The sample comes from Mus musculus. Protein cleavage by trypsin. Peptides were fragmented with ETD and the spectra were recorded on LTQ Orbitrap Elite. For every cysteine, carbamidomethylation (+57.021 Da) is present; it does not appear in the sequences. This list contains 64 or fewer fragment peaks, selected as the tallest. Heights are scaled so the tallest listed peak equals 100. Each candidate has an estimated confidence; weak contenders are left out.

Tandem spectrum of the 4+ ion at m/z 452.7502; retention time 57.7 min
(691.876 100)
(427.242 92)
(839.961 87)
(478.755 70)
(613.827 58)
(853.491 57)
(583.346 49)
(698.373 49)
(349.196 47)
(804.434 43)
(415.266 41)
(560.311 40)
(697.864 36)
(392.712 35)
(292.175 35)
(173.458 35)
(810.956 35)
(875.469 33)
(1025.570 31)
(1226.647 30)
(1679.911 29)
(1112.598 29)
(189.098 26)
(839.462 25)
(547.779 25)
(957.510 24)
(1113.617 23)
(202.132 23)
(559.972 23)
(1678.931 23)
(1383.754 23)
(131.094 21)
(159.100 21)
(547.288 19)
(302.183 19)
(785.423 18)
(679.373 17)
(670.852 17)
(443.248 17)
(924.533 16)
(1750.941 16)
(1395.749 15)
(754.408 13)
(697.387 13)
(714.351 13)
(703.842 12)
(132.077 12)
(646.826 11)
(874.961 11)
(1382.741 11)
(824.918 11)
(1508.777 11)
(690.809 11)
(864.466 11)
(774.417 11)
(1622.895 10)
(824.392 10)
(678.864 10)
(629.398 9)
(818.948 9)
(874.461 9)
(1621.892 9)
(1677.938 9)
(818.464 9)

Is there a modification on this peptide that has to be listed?
No, none.

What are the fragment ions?
131.094: z1 | 202.132: z2 | 427.242: z4 | 583.346: z5 | 292.175: z5^2 | 697.387: z6 | 349.196: z6^2 | 392.712: z7^2 | 478.755: z9^2 | 547.288: z10^2 | 697.864: z13^2 | 754.408: z14^2 | 810.956: z15^2 | 1677.938: z16 | 839.462: z16^2 | 559.972: z16^3 | 132.077: c1 | 189.098: c2 | 302.183: c3 | 415.266: c4 | 629.398: c6 | 853.491: c8 | 924.533: c9 | 1025.570: c10 | 1112.598: c11 | 1226.647: c12 | 613.827: c12^2 | 1382.741: c13 | 691.876: c13^2 | 804.434: c15^2 | 839.961: c16^2 | 560.311: c16^3 | 785.423: z7+H | 957.510: z9+H | 1621.892: z15+H | 1678.931: z16+H | 1622.895: z15+H M+1

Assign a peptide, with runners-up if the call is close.
* NGILTISHATSNRQPAK [firm, 99%]

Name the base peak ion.
m/z 691.876 corresponds to c13^2, i.e. the first 13 residues (NGILTISHATSNR), charge 2+.